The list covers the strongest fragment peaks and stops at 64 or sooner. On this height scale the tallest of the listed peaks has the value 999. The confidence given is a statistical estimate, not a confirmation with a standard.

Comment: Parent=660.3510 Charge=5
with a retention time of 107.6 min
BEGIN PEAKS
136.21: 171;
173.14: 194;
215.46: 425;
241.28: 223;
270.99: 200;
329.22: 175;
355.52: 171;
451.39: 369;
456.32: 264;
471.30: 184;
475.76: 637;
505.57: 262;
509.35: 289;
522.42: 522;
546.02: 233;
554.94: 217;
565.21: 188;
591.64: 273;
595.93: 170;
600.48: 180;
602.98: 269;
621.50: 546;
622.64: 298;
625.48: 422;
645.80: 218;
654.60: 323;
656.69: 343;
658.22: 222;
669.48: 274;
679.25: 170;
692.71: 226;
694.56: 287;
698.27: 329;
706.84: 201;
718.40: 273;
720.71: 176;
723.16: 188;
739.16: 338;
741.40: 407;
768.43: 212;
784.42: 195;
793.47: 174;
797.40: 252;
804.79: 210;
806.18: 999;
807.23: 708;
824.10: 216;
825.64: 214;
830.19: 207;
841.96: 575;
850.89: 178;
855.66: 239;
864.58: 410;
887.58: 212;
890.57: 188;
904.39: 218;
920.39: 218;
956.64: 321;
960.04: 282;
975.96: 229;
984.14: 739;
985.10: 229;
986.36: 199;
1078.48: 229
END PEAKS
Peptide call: AALADARPYHEAGASEVQELAAVLATAVAYLR (strong, 90%)
Modifications: none | Formula: C146H233N41O46 | Calculated monoisotopic mass: 3296.7153 Da | Mass error: +1.0 ppm | Share of listed intensity explained: 28% | Backbone bonds with an ion: 10 of 31 | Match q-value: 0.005 | Order taken from the database: A1-R7, P8-A14, S15-E16, Q18-E19, L20-L24, T26-A27, Y30-R32
Assigned peaks: 806.18 b16++, 984.14 b19++, 621.50 y5, 522.42 y4, 864.58 y8, 741.40 b15++ or b22+++, 451.39 y3, 698.27 b14++, 669.48 b7, 855.66 b17++, 793.47 y7, 136.21 imm. Y

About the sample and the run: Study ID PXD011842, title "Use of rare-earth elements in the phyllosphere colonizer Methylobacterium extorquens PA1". The sample was sourced from Methylorubrum extorquens PA1. Sample details: strain: PA1; material: bacterial cells. Digestion: trypsin. MS instrument: Orbitrap Fusion | fragmentation: HCD. Fragment tolerance: 0.5 m/z.